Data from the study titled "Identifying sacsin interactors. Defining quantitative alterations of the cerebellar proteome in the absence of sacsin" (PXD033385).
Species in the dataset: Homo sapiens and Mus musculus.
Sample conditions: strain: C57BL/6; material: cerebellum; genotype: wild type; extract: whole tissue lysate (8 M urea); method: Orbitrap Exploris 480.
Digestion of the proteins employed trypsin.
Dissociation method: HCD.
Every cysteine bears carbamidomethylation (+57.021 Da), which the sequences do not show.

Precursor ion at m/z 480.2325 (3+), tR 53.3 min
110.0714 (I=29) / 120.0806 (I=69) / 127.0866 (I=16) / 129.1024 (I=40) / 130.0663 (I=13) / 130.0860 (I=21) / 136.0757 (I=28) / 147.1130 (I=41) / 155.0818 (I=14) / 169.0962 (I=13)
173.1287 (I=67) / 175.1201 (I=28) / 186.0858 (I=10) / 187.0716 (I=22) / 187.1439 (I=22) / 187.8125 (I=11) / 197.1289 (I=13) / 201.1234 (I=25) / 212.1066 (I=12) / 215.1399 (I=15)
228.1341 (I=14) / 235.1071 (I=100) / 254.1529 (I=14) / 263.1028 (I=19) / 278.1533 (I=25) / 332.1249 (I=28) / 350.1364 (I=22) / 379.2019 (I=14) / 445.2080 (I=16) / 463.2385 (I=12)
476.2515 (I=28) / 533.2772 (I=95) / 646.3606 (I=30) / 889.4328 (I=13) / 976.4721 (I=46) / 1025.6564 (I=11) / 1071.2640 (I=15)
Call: DFSISGGELGPTMK
Estimated probability: 99%
Mods: none; Chemical formula: C62H99N15O22S; Residues whose order the peaks leave open: D1-F2, G6-E8
Annotated peaks:
  235.11 a2
  533.28 y5
  120.08 immonium F
  173.13 internal SI-CO
  976.47 y10
  147.11 y1
  129.10 y1-H2O
  646.36 y6
  476.25 y4
  332.12 b3-H2O
  278.15 y2
  201.12 internal SI
  187.07 internal GE
  350.14 b3
  130.09 y1-NH3
  263.10 b2
  127.09 internal GP-CO
  445.21 b4-H2O
  155.08 internal GP
  379.20 y3
  889.43 y9